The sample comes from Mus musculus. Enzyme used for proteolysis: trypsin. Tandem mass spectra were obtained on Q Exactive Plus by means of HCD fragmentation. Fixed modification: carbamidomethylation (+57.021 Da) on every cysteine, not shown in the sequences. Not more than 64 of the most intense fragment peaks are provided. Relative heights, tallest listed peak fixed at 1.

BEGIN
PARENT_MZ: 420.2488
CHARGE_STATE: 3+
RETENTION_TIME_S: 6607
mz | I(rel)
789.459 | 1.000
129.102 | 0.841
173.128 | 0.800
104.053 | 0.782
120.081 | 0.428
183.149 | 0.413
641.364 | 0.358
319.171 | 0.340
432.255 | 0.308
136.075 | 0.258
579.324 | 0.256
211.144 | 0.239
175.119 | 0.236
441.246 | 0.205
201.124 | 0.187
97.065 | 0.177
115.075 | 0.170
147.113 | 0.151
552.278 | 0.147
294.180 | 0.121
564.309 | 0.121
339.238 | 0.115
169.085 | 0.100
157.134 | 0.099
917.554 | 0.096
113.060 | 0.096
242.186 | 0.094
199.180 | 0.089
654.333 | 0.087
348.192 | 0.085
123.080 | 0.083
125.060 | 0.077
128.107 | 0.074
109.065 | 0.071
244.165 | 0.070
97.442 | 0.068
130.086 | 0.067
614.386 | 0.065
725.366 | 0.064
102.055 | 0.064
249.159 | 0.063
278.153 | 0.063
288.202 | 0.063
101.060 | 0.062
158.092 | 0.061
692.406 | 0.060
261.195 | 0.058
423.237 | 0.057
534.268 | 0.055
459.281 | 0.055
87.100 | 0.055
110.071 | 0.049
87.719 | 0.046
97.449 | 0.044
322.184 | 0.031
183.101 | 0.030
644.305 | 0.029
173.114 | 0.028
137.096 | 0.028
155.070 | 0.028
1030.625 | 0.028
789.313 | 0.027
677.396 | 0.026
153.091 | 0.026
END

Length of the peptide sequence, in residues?
It has 11 residues.

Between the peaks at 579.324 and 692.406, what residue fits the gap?
A difference of 113.082 is observed; it matches leucine or isoleucine (L/I), residue mass 113.084.

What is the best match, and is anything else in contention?
MPLKPIFLSGR (0.99)

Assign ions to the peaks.
ion	m/z
M immonium	104.053
F immonium	120.081
y1-NH3	158.092
y1	175.119
y3	319.171
int(PLK)	339.238
int(FLS)	348.192
y4	432.255
y8 2+	459.281
y5	579.324
y6	692.406
y7	789.459
y8	917.554
y9	1030.625

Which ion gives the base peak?
m/z 789.459: y7, the last 7 residues (PIFLSGR), charge 1+.

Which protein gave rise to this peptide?
Brefeldin A-inhibited guanine nucleotide-exchange protein 3 (Arfgef3, Q3UGY8), residues 1403 to 1413.